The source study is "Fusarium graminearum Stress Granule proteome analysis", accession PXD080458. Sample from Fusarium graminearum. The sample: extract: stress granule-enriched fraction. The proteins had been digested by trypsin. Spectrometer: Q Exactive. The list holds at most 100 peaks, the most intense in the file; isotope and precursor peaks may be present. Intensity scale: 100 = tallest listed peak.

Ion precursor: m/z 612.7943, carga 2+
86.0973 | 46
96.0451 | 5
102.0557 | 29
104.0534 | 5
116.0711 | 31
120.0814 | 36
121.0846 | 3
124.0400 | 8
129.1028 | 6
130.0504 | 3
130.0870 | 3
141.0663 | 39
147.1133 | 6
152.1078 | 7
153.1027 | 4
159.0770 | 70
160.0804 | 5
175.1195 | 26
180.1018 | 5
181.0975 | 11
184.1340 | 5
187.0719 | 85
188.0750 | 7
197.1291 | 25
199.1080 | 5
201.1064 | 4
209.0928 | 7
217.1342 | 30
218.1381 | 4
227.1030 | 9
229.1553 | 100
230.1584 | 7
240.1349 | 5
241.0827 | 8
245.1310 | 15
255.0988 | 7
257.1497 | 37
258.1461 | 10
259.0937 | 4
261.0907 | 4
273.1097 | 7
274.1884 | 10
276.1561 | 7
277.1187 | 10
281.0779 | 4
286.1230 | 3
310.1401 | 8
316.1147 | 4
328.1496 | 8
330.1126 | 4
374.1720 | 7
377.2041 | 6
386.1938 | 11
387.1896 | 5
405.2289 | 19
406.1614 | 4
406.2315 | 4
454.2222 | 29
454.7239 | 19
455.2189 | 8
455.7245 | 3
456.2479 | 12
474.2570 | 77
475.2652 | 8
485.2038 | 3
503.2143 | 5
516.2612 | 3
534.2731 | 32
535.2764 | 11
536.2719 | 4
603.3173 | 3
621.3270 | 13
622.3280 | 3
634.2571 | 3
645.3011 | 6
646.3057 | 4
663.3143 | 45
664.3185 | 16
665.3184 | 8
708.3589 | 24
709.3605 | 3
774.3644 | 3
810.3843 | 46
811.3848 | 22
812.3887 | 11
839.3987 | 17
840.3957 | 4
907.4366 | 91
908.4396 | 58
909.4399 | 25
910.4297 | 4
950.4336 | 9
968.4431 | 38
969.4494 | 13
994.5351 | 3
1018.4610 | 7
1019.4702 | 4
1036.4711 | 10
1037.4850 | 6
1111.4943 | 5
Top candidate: LE[+14.0157]EMSFPTEK
ID confidence: highly likely
Modifications: methylation on E2; Chemical formula: C54H85N11O19S; Monoisotopic mass: 1223.5744 Da; Error: -0.3 ppm; Backbone bonds with an ion: 9 of 9; Neutral mass: 1223.574 Da
Peak labels: a2 229.1553, y4 474.2570, immonium L/I 86.0973, y8 968.4431, b2 257.1497, immonium F 120.0814, immonium E 102.0557, y6 708.3589, y7 839.3987, y8+i 969.4494, y5 621.3270, y4-18 456.2479, b3 386.1938, y2-18 258.1461, y8-18 950.4336, internal-PTE-18 310.1401, internal-PTE 328.1496, y2 276.1561, a2+i 230.1584, y3 377.2041, y1 147.1133, y1-18 129.1028, immonium M 104.0534, y9 1111.4943, y7+i 840.3957, y5-18 603.3173, immonium F+i 121.0846, y6+i 709.3605, y1-17 130.0870, y5+i 622.3280